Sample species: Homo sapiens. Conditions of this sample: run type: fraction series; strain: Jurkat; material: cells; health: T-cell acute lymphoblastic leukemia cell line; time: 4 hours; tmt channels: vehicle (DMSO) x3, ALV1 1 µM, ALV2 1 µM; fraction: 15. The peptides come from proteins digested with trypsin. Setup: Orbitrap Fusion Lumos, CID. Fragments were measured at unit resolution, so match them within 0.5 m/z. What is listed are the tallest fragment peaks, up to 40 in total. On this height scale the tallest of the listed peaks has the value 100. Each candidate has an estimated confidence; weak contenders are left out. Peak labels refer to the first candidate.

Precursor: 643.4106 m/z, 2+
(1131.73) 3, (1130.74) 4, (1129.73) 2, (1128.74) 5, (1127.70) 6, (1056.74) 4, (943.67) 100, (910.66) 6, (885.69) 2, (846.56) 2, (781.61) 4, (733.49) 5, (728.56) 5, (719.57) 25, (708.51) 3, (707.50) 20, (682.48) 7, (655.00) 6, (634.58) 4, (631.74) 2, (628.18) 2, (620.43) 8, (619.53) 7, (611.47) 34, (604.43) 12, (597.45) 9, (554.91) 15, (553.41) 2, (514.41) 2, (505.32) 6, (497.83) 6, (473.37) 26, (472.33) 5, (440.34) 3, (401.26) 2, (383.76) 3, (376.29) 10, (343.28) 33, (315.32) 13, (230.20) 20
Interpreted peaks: 315.32 [a1], 343.28 [b1], 376.29 [y1], 440.34 [b2], 472.33 [y6^2], 505.32 [y2], 553.41 [b3], 604.43 [y3], 634.58 [p-H2O^2], 682.48 [b4], 733.49 [y4], 781.61 [b5], 846.56 [y5], 910.66 [b6], 943.67 [y6]
Suggested sequence: [+229.1629]-LPLEVEK[+229.1629]
Confidence: very strong, 99%
PTMs: a TMT 6/10/11-plex tag on the N-terminus and a TMT 6/10/11-plex tag on K7; Monoisotopic mass: 1284.8059 Da; Share of listed intensity explained: 49%; Backbone bonds with an ion: 6 of 6; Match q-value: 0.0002; Protein: Krev interaction trapped protein 1 (KRIT1, O00522); Residues: 514-520; Protein's organism: Homo sapiens; Precursor neutral mass: 1284.807 Da